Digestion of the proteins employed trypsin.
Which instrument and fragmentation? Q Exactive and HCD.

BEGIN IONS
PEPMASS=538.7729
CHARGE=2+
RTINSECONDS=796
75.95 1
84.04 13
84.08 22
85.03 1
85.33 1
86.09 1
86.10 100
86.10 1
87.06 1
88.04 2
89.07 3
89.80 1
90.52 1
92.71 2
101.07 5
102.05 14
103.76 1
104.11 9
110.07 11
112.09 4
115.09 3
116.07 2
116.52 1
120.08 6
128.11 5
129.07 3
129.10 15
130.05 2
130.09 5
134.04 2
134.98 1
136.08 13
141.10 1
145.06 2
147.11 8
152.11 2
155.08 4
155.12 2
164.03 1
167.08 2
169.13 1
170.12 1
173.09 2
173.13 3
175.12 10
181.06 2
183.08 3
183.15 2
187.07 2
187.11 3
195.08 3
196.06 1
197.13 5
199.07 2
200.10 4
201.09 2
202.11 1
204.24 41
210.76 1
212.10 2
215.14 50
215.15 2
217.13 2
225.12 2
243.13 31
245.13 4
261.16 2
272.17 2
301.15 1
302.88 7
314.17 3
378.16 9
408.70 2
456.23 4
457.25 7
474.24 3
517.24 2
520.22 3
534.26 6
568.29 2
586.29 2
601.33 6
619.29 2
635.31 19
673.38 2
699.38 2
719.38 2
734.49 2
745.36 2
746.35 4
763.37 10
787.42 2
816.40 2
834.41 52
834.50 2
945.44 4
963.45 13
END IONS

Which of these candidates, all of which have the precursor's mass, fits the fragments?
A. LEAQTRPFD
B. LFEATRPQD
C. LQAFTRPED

Result: A, LEAQTRPFD.

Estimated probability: 0.99
Interpreted peaks: {"imm(L/I)": 86.10, "y7": 834.41, "a2": 215.14, "b2": 243.13, "y5": 635.31, "imm(E)": 102.05, "imm(E-H2O)": 84.04, "y8": 963.45, "y6": 763.37, "y3": 378.16, "int AQTR": 457.25, "y4": 534.26, "imm(F)": 120.08, "imm(Q)": 101.07, "y6-NH3": 746.35, "int AQ": 200.10, "y8-H2O": 945.44, "int PF": 245.13, "imm(R-NH3)": 112.09, "b3": 314.17, "int EA-H2O": 183.08, "y1": 134.04, "int PF-CO": 217.13, "b6": 699.38, "y7-H2O 2+": 408.70, "int EA-CO": 173.09, "int EA": 201.09, "b2-H2O": 225.12, "y7-H2O": 816.40, "y6-H2O": 745.36, "imm(D)": 88.04, "y4-NH3": 517.24, "int AQT": 301.15}